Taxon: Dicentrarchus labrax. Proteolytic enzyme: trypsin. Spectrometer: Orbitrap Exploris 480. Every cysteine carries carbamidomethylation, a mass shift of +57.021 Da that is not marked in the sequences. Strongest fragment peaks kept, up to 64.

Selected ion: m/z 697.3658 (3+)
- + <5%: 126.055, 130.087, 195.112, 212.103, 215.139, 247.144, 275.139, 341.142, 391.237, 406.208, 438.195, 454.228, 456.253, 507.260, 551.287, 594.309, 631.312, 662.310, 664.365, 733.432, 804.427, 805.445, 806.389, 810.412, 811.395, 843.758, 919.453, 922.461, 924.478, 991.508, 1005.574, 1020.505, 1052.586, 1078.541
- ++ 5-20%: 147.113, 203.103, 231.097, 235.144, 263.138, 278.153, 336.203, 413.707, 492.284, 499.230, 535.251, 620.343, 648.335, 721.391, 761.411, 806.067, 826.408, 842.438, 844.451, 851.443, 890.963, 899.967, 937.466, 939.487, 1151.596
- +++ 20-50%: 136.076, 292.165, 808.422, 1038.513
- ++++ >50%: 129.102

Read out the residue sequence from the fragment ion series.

A precursor at m/z 697.3658 with charge 3+ means a neutral mass of 2089.076 Da.

From the C-terminus, the y series, with water plus one proton (19.018) as its origin:
y1 147.113: +128.095 = K
y2 278.153: +131.040 = M
y3 391.237: +113.084 = L/I
y4 492.284: +101.047 = T
y5 620.343: +128.059 = Q
y6 721.391: +101.048 = T
y7 808.422: +87.031 = S
y8 937.466: +129.044 = E
y9 1038.513: +101.047 = T
y10 1151.596: +113.083 = L/I
Delta mass, final y ion to intact peptide (MH+): 938.49 = an unresolved gap

b ions read from the N-terminal end; the starting point is a proton (1.007):
b2 292.165: +291.158 = possibly K + Y
b(n) 826.408: +534.243 = an unresolved gap
b(n) 939.487: +113.079 = L/I
b(n) 1052.586: +113.099 = L/I

Partial sequence: (291.158 Da)(534.243 Da)LLTESTQTLMK. L stands for leucine or isoleucine, which have the same mass.

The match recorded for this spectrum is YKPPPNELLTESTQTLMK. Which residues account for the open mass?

YK accounts for the 291.158 gap (calc. 291.158).
PPPNE accounts for the 534.243 gap (calc. 534.244).
Peptide mass: 2089.077 Da (calculated).

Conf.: firm
Peak assignments:
* 147.113 = y1
* 278.153 = y2
* 391.237 = y3
* 492.284 = y4
* 620.343 = y5
* 721.391 = y6
* 808.422 = y7
* 937.466 = y8
* 1038.513 = y9
* 1151.596 = y10
* 851.443 = y15++
* 899.967 = y16++
* 292.165 = b2
* 195.112 = b3++
* 826.408 = b7
* 413.707 = b7++
* 939.487 = b8
* 1052.586 = b9
* 129.102 = y1-H2O
* 130.087 = y1-NH3
* 919.453 = y8-H2O
* 1020.505 = y9-H2O
* 842.438 = y15-H2O++
* 890.963 = y16-H2O++
* 275.139 = b2-NH3
* 922.461 = b8-NH3
* 203.103 = internal TE-CO
* 212.103 = internal PN
* 215.139 = internal LT
* 231.097 = internal TE
* 341.142 = internal PNE
* 406.208 = internal PPPN
* 438.195 = internal PPNE
* 454.228 = internal PNEL
* 535.251 = internal PPPNE
* 648.335 = internal PPPNEL
* 664.365 = internal PPNELL
* 136.076 = Imm-Y